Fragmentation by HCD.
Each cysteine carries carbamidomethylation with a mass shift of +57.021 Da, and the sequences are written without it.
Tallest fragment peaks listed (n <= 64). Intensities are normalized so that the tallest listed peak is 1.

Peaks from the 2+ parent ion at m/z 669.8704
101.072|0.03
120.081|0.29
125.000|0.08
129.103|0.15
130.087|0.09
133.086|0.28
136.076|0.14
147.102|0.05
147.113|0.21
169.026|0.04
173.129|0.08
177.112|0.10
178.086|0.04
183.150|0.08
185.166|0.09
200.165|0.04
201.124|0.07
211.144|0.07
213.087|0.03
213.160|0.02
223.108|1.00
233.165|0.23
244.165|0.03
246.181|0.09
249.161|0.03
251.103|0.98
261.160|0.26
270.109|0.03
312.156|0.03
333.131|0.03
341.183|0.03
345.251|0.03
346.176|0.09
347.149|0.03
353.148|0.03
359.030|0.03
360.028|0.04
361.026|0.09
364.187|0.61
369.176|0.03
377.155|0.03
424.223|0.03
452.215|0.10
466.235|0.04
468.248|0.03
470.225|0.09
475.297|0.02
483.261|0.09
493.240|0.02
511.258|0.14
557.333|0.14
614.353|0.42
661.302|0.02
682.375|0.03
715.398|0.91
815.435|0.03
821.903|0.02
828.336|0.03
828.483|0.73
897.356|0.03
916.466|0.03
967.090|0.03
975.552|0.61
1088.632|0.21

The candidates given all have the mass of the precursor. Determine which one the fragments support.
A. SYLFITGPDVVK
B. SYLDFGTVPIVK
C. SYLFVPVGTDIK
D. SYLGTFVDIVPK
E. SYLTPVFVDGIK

SYLFITGPDVVK, listed as A. Matched b and y ions by option: 12 for A, 6 for B, 7 for C, 6 for D and 5 for E.

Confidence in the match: 0.99
What each peak is:
* 147.11 = y1
* 246.18 = y2
* 345.25 = y3
* 557.33 = y5
* 614.35 = y6
* 715.40 = y7
* 828.48 = y8
* 975.55 = y9
* 1088.63 = y10
* 251.10 = b2
* 364.19 = b3
* 511.26 = b4
* 129.10 = y1-18
* 130.09 = y1-17
* 346.18 = b3-18
* 493.24 = b4-18
* 223.11 = a2
* 483.26 = a4
* 213.09 = internal-PD
* 233.17 = internal-LF-28
* 261.16 = internal-LF
* 270.11 = internal-GPD
* 312.16 = internal-PDV
* 369.18 = internal-GPDV
* 424.22 = internal-YLF
* 120.08 = immonium F
* 136.08 = immonium Y